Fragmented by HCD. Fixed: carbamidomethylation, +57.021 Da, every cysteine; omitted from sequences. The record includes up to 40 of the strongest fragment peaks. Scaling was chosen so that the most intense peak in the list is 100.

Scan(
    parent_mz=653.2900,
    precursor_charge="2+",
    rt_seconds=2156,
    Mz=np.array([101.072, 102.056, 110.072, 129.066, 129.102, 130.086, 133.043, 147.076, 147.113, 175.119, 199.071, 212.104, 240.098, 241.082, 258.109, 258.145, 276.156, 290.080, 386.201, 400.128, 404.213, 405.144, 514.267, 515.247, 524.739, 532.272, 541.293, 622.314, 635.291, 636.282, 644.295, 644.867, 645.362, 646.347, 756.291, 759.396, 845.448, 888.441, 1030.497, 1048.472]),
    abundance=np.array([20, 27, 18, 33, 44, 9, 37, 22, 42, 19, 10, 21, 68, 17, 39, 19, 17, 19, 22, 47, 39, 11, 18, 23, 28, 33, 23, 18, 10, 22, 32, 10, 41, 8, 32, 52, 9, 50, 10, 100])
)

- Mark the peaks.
  147.113 → y1
276.156 → y2
404.213 → y3
532.272 → y4
645.362 → y5
759.396 → y6
888.441 → y7
1048.472 → y8
524.739 → y8^2+
258.109 → b2
129.102 → y1-H2O
130.086 → y1-NH3
258.145 → y2-H2O
386.201 → y3-H2O
514.267 → y4-H2O
515.247 → y4-NH3
240.098 → b2-H2O
241.082 → b2-NH3
400.128 → b3-H2O
756.291 → b6-H2O
102.056 → a1
290.080 → int. CE
101.072 → imm. Q
133.043 → imm. C(cam)

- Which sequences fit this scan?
  EQCENLQQEK, probability 0.99

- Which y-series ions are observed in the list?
  y1, y2, y3, y4, y5, y6, y7 and y8.